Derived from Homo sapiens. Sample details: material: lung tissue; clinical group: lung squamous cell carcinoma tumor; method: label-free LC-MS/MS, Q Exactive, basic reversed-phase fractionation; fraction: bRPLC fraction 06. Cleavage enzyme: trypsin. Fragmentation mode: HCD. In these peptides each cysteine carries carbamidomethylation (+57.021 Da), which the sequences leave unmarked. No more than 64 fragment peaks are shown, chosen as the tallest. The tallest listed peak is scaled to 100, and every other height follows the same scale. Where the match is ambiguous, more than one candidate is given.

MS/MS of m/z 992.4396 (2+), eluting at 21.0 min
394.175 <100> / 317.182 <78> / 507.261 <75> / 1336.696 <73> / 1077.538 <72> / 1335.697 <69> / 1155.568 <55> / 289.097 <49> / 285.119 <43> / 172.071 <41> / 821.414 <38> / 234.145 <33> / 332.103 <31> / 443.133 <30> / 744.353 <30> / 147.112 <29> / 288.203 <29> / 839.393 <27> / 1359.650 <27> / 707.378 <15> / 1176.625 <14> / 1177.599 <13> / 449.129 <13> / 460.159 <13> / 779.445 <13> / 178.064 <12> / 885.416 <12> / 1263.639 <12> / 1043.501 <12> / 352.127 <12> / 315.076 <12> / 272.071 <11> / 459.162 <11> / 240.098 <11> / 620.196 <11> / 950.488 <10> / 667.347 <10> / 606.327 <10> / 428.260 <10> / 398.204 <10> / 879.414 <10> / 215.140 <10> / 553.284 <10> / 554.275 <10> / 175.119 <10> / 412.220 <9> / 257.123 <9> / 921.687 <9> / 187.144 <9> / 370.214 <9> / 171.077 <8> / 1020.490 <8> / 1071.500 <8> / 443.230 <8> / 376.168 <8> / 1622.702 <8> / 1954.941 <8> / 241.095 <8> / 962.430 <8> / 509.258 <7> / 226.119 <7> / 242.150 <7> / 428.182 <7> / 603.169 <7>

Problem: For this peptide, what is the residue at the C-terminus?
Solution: Lysine (K)

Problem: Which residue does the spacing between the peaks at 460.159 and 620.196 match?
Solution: Observed difference: 160.037. Matching residue: cysteine (C) with carbamidomethylation. Residue mass: 160.031.

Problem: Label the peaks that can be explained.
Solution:
ion	m/z
y(1) +K	147.112
y(2) +S	234.145
y(3) +C	394.175
y(4) +I	507.261
y(5) +V	606.327
y(6) +T	707.378
y(7) +N	821.414
y(10) +GAQ	1077.538
y(11) +V	1176.625
y(12) +S	1263.639
b(1) +(+43.01)-Q	172.071
b(2) +C	332.103
b(3) +Q	460.159
b(4) +C	620.196
y(3)-18	376.168
b(2)-17	315.076
b(3)-17	443.133
b(4)-17	603.169
internal-GAQ	257.123
internal-CQ	289.097
internal-CQC	449.129

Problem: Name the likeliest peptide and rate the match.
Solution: {"(+43.01)-QCQCTSVGAQNTVICSK": "99%"}

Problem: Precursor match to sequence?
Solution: m/z calculated: 992.4377. Resulting error: +1.9 ppm.

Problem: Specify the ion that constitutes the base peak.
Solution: The peak at m/z 394.175 is y(3): the last 3 residues (CSK), charge 1+.

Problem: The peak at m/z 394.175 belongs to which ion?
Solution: The m/z 394.175 peak is y(3), meaning the last 3 residues (CSK), charge 1+.

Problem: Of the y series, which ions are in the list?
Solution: y1, y2, y3, y4, y5, y6, y7, y10, y11 and y12.